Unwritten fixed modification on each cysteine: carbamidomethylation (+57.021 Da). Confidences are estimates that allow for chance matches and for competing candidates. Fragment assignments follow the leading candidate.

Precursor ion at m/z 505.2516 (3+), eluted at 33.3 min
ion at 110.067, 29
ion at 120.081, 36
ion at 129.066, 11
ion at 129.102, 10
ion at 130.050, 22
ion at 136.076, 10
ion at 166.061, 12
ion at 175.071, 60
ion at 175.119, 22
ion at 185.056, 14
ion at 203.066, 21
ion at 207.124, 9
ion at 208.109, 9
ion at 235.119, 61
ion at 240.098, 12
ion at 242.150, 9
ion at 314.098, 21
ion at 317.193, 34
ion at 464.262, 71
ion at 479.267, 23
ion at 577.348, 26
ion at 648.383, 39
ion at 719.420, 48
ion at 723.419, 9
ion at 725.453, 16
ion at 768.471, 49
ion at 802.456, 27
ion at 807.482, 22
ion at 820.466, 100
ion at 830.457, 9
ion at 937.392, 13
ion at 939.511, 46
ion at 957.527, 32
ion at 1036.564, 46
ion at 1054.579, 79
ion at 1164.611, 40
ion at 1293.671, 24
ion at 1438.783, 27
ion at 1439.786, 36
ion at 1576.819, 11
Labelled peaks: y1 (175.12); y3 (317.19); y4 (464.26); y5 (577.35); y6 (648.38); y7 (719.42); y8 (820.47); y9 (957.53); y9++ (479.27); y10 (1054.58); b2 (203.07); b9 (937.39); y8-H2O (802.46); y9-H2O (939.51); y10-H2O (1036.56); y12-H2O (1293.67); b2-H2O (185.06); b3-H2O (314.10); a2 (175.07); internal PH-CO (207.12); internal PH (235.12); imm F (120.08)
Assignment: DSEQPHTAALFAAR 99%
PTMs: none | Molecular formula: C65H100N20O22 | Calculated monoisotopic mass: 1512.7321 Da | Precursor mass error: +0.6 ppm | Share of listed intensity explained: 71% | Backbone bonds with an ion: 10 of 13 | Organism: Sordaria macrospora

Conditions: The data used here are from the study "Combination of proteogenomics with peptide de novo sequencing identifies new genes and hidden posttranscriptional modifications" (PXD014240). Species sampled: Sordaria macrospora. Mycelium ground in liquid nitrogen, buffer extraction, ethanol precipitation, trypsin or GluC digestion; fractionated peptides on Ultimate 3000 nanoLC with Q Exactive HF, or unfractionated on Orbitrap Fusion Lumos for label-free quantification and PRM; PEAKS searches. The sample: strain: R19027 (wild type); genotype: wild type; genome: PRJNA391581; material: mycelium; time: 7 days; medium: BMM liquid medium; method: trypsin digestion, pH 8. Enzyme used for proteolysis: trypsin.